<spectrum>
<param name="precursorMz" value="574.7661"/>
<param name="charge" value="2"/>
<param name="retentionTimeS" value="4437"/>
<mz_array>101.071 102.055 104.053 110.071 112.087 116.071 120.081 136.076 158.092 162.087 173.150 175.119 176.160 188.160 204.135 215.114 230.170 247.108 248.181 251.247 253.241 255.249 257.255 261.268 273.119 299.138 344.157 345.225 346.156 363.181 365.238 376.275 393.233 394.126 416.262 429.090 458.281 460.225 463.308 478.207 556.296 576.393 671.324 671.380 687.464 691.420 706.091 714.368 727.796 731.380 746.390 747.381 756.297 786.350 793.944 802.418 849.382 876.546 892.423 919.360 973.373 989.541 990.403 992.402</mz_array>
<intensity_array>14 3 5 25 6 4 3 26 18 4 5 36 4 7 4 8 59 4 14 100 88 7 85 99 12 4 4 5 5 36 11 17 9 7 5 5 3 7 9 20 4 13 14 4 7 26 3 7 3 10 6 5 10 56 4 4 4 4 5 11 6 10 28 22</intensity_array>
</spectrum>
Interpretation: (tmt)-YYDDMGR
Match confidence: 95%
Formula: C47[13C]4H74N11[15N]O16S
Cleavages seen: 5 of 6
Protein match: adenylate kinase (MGAL_10B065799, A0A8B6BEU5)
Protein's organism: Mytilus galloprovincialis
Residues whose order the peaks leave open: M5-G6
Marked peaks: 104.053: imm. M; 112.087: imm. R-NH3; 136.076: imm. Y; 158.092: y1-NH3; 175.119: y1; 215.114: y2-NH3; 230.170: intact tag; 346.156: y3-NH3; 363.181: y3; 365.238: a1; 393.233: b1; 394.126: int(YDD); 478.207: y4; 556.296: b2; 671.324: b3; 756.297: y6; 786.350: b4

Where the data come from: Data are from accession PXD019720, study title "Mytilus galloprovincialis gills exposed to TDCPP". Source species: Mytilus galloprovincialis. Gill proteins extracted in urea/thiourea/CHAPS, pooled (4 gills), acetone-precipitated, reduced, alkylated, trypsin-digested, TMT6plex-labelled, high-pH reversed-phase fractionated (8 fractions); nanoLC-MS/MS on an LTQ Orbitrap Elite. Sample details: run type: fraction series; material: gills; mixed conditions: control, solvent control (acetone) and TDCPP 10 µg/L at 7 and 28 days; extract: high pH reversed-phase peptide fraction; fraction: fraction 2. The proteins had been digested by trypsin. The instrument was LTQ Orbitrap Elite.